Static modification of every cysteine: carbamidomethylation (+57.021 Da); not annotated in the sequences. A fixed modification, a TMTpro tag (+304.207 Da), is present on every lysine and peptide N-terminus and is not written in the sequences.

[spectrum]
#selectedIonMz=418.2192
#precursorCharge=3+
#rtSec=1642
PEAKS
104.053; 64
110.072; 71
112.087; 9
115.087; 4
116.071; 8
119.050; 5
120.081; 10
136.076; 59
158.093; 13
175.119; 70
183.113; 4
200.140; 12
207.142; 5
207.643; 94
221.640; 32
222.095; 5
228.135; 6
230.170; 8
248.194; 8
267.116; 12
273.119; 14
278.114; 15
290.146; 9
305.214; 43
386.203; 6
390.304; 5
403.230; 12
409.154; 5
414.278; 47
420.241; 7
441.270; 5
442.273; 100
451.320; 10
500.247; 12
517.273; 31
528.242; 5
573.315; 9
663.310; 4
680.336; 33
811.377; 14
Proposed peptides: {"HMYNLDR": 0.99}
Modifications: only the fixed ones; Formula: C48[13C]7H86N14[15N]2O15S; Precursor mass error: +0.2 ppm; Share of listed intensity explained: 78%; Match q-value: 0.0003; Residues the ladder does not order: none
Peaks accounted for: Imm-M 104.053, Imm-H 110.072, Imm-R-NH3 112.087, Imm-Y 136.076, y1-NH3 158.093, y1 175.119, int NL-CO 200.140, b1^2+ 221.640, int NL 228.135, y2-NH3 273.119, int YN 278.114, y2 290.146, whole tag 305.214, y3-NH3 386.203, y3 403.230, int MYN 409.154, a1 414.278, b1 442.273, y4-NH3 500.247, y4 517.273, b2 573.315, y5-NH3 663.310, y5 680.336, y6 811.377

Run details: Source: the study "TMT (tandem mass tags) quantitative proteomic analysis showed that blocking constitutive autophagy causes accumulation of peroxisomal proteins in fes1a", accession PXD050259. The sample is from Arabidopsis thaliana. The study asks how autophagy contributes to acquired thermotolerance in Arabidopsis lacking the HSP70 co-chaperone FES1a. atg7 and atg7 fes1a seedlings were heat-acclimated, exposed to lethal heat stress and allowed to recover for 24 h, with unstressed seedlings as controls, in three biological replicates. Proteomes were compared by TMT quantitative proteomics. Digestion protease: trypsin. Which instrument and fragmentation? Q Exactive HF and HCD.